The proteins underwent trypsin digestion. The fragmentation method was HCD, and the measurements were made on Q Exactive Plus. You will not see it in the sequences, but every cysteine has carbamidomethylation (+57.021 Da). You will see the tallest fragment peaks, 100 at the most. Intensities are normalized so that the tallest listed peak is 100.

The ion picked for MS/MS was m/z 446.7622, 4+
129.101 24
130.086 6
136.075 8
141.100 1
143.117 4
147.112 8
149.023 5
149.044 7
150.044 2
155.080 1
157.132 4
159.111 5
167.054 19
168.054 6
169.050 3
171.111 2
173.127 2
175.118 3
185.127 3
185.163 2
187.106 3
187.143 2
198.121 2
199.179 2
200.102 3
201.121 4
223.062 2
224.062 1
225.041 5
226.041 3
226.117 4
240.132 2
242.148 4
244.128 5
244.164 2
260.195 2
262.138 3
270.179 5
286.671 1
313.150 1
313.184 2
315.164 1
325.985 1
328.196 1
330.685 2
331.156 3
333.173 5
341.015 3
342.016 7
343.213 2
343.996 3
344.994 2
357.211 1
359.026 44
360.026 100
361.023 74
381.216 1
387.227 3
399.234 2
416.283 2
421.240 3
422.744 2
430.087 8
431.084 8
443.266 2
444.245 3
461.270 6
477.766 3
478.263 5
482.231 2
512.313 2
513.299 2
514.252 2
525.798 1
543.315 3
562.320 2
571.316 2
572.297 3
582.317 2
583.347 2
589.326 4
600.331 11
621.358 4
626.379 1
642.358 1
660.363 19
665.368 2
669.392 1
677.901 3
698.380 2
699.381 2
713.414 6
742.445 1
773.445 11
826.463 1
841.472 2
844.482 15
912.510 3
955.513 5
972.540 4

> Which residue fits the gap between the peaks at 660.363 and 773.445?
Between the peaks lies a gap of 113.082, matching leucine or isoleucine (L/I), for which the residue mass is 113.084.

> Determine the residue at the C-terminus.
K (lysine).

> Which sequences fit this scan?
VSDKLGVIQALAQKADK
Probability: 95%

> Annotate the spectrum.
| m/z | ion |
|---|---|
| 129.10 | y1-H2O |
| 130.09 | y1-NH3 |
| 147.11 | y1 |
| 159.11 | a2 |
| 187.11 | b2 |
| 244.13 | y2-H2O |
| 262.14 | y2 |
| 270.18 | int LGV |
| 313.15 | int SDK-H2O |
| 313.18 | int IQA |
| 315.16 | y3-H2O |
| 328.20 | int AQK |
| 330.69 | y6^2 |
| 331.16 | int SDK |
| 333.17 | y3 |
| 357.21 | int DKL |
| 387.23 | y7^2 |
| 399.23 | int AQKA |
| 422.74 | y8^2 |
| 444.25 | y4-NH3 |
| 461.27 | y4 |
| 477.77 | y9-H2O^2 |
| 478.26 | y9-NH3^2 |
| 543.32 | b5 |
| 562.32 | y16^3 |
| 571.32 | y5-H2O |
| 572.30 | y5-NH3 |
| 582.32 | b6-H2O |
| 589.33 | y5 |
| 600.33 | b6 |
| 621.36 | y12^2 |
| 642.36 | y6-H2O |
| 660.36 | y6 |
| 669.39 | y13-NH3^2 |
| 677.90 | y13^2 |
| 773.45 | y7 |
| 844.48 | y8 |
| 955.51 | y9-NH3 |
| 972.54 | y9 |

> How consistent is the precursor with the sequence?
The m/z calculates to 446.7624, so the error is -0.4 ppm.

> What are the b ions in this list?
b2, b5 and b6.

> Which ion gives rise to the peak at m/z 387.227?
Peak at m/z 387.227, assigned y7^2: the last 7 residues (LAQKADK), charge 2+.

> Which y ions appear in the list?
y1, y2, y3, y4, y5, y6, y7, y8, y9, y12, y13 and y16.